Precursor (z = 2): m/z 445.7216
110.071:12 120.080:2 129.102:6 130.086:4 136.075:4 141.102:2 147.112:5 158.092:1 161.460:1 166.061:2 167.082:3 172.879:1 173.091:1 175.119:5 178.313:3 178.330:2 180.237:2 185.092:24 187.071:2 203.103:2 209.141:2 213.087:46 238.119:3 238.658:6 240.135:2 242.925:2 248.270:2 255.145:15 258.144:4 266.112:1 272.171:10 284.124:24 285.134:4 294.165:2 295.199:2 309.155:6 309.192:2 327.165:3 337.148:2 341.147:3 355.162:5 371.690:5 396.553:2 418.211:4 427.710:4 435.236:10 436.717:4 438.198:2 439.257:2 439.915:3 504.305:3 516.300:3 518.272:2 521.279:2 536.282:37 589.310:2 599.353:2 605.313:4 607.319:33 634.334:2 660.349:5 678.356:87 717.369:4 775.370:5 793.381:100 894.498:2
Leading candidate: PDAATYPR
Probability correct: 99%
Not ruled out: none found
Elemental formula: C39H59N11O13; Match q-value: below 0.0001; Observed mass: 889.429 Da; Order taken from the database: none
Peak annotations:
  136.075 imm(Y)
  158.092 y1-NH3
  173.091 int AT
  175.119 y1
  185.092 a2
  187.071 int DA
  213.087 b2
  255.145 y2-NH3
  266.112 b3-H2O
  272.171 y2
  284.124 b3
  327.165 a4
  337.148 b4-H2O
  355.162 b4
  418.211 y3-NH3
  435.236 y3
  436.717 precursor-H2O²⁺
  438.198 b5-H2O
  518.272 y4-H2O
  536.282 y4
  589.310 y5-H2O
  607.319 y5
  660.349 y6-H2O
  678.356 y6
  775.370 y7-H2O
  793.381 y7

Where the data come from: The study covers Yarrowia lipolytica and Rhodotorula toruloides. Conditions of this sample: strain: IFO0880; material: cells; method: label-free data-dependent acquisition, Orbitrap Fusion Lumos. Protease used: trypsin. Fragmented using HCD.